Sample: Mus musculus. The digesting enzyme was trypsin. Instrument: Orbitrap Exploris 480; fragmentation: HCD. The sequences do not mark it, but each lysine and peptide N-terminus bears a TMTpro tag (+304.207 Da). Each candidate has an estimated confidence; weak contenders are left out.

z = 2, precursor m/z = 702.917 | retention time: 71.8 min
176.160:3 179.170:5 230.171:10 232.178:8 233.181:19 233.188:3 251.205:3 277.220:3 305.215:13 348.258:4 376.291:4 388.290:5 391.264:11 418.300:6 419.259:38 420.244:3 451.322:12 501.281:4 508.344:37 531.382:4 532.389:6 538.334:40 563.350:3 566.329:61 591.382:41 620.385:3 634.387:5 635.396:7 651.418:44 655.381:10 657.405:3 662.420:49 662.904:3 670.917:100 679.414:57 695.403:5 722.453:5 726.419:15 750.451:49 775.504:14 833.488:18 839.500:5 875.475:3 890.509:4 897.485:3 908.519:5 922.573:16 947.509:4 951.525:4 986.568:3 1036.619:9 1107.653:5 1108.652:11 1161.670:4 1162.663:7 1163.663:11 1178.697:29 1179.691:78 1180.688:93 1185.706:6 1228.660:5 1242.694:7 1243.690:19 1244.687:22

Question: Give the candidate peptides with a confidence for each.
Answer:
1. NFIAM(+15.99)GK - near certain, 99%

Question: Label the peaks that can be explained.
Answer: [(451.322, "y1"), (508.344, "y2"), (655.381, "y3"), (726.419, "y4"), (839.500, "y5"), (986.568, "y6"), (419.259, "b1"), (566.329, "b2"), (679.414, "b3"), (750.451, "b4"), (897.485, "b5"), (591.382, "y3-64"), (662.420, "y4-64"), (775.504, "y5-64"), (922.573, "y6-64"), (833.488, "b5-64"), (890.509, "b6-64"), (391.264, "a1"), (538.334, "a2"), (651.418, "a3"), (722.453, "a4"), (670.917, "parent-64^2"), (305.215, "whole tag")]

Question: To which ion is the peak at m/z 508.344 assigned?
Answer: Assignment for m/z 508.344: y2, i.e. the last 2 residues (GK), charge 1+.

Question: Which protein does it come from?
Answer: BAR/IMD domain-containing adapter protein 2 (Baiap2, Q8BKX1), residues 30 to 36.